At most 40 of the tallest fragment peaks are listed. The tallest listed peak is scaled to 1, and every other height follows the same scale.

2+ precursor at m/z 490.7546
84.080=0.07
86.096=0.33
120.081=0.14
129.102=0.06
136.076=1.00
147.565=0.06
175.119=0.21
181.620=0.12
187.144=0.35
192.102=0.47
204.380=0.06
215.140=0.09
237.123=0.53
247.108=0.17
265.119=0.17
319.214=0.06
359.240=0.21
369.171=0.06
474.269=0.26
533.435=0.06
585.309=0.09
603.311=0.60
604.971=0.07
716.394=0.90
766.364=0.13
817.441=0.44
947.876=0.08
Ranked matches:
- YTLEDAIR: 0.99
Precursor mass error: -2.9 ppm; Share of listed intensity explained: 77%; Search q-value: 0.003
What each peak is: imm L/I (86.10); imm Y (136.08); y1 (175.12); int. TL-CO (187.14); int. TL (215.14); a2 (237.12); b2-H2O (247.11); b2 (265.12); y3 (359.24); y4 (474.27); y5 (603.31); y6 (716.39); y7 (817.44)

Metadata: Material from Arabidopsis thaliana was analysed. Sample details: genotype: DCS1 overexpression (YFP tag); treatment: immunoprecipitation bait DCS1 (YFP tag). The digestion used trypsin. Spectra were recorded on Orbitrap Fusion using HCD fragmentation.